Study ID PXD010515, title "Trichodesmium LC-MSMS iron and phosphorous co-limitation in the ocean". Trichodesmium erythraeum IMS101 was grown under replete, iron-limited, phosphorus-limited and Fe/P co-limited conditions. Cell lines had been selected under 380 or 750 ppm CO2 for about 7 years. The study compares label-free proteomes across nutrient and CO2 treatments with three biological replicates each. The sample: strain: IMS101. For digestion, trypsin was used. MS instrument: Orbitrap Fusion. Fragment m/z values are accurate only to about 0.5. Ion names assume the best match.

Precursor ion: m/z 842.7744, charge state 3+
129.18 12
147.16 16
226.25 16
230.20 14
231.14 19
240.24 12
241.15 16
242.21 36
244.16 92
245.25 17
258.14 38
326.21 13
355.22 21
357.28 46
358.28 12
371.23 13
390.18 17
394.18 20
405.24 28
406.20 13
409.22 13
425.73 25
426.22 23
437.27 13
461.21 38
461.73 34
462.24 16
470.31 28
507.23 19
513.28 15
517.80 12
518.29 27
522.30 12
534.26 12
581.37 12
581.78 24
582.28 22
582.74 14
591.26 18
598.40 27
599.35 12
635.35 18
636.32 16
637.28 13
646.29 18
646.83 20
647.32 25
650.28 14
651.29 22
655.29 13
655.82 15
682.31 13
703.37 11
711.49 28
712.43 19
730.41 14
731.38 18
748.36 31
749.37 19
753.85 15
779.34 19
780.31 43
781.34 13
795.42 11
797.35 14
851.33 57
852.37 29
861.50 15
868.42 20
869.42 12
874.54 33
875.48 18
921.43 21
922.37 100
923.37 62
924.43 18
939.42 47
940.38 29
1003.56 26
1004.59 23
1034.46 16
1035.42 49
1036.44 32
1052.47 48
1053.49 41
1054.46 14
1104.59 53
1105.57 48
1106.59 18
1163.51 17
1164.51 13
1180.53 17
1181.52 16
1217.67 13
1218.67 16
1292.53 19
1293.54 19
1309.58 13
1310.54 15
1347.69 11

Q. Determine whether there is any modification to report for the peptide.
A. None to report.

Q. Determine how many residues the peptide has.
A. The peptide is 22 residues long.

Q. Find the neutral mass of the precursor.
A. In daltons, 2525.301, from (m/z − 1.00728) × 3.

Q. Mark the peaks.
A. 922.37 b9-NH3 | 244.16 y2 | 923.37 b9-NH3 M+1 | 851.33 b8-NH3 | 1104.59 y9 | 1052.47 b10 | 939.42 b9 | 357.28 y3 | 780.31 b7-NH3 | 1053.49 b10 M+1 | 258.14 b2 | 874.54 y7 | 940.38 b9 M+1 | 852.37 b8-NH3 M+1 | 711.49 y6 | 470.31 y4 | 598.40 y5 | 1003.56 y8 | 651.29 b6-NH3 | 921.43 b9-H2O | 868.42 b8 | 779.34 b7-H2O | 591.26 b11^2+ | 875.48 y7 M+1 | 1180.53 b11 | 1034.46 b10-H2O | 147.16 y1 | 513.28 b5-H2O | 797.35 b7 | 230.20 a2 | 650.28 b6-H2O | 655.29 b12^2+ | 781.34 b7-NH3 M+1 | 1217.67 y10 | 1309.58 b12 | 599.35 y5 M+1 | 581.37 y5-NH3 | 358.28 y3 M+1 | 869.42 b8 M+1

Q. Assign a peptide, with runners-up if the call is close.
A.
- QESSVHEAAIQEITEYLQILPK - firm, 99%

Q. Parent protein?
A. Phosphoenolpyruvate carboxylase (ppc, Q117S5), residues 505 to 526.

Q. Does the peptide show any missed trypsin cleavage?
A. The peptide contains none.

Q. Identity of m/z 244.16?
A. The identity of the m/z 244.16 peak is y2: the last 2 residues (PK), charge 1+.

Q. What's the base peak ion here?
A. Ion b9-NH3 is the peak at m/z 922.37: the first 9 residues (QESSVHEAA), charge 1+ after loss of ammonia.